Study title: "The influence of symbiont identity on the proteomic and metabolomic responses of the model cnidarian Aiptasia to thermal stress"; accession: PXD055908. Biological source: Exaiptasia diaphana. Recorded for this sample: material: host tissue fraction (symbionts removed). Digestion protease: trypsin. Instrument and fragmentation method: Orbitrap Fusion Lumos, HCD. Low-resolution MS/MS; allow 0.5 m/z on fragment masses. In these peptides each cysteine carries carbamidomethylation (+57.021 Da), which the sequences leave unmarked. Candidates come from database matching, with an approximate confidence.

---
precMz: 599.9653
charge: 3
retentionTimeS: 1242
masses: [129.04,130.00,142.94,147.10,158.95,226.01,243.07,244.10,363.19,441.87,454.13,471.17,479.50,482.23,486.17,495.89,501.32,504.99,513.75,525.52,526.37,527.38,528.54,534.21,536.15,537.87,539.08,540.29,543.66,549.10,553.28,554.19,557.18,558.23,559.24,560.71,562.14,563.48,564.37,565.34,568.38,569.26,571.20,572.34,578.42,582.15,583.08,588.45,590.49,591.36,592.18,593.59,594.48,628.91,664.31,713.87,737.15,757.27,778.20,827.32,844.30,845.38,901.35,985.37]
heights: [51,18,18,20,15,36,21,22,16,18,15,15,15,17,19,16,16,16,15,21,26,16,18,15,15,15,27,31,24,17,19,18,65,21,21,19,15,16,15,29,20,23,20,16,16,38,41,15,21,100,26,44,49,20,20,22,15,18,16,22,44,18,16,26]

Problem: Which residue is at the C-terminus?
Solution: K = lysine.

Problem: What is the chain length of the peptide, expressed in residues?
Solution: Its length is 17 residues.

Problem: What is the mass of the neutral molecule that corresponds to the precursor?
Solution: Using (m/z − 1.00728) × 3, the mass is 1796.874 Da.

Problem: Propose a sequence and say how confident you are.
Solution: NKEVAAAESAQQHASEK [firm]

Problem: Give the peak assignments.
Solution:
129.04,y1-H2O+
593.59,y11++
226.01,b2-NH3+
985.37,y9+
713.87,y14++
827.32,y7+
243.07,b2+
571.20,y5+
628.91,y12++
664.31,y13++
147.10,y1+
486.17,b10++
363.19,y3+
778.20,y15++
562.14,y16+++
471.17,b4+
454.13,b4-NH3+

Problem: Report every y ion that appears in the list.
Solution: y1, y3, y5, y7, y9, y11, y12, y13, y14, y15 and y16.

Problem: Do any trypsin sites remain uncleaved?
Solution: 1 missed: after K2.

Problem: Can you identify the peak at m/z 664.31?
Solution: That's y13++ at m/z 664.31, in other words the last 13 residues (AAAESAQQHASEK), charge 2+.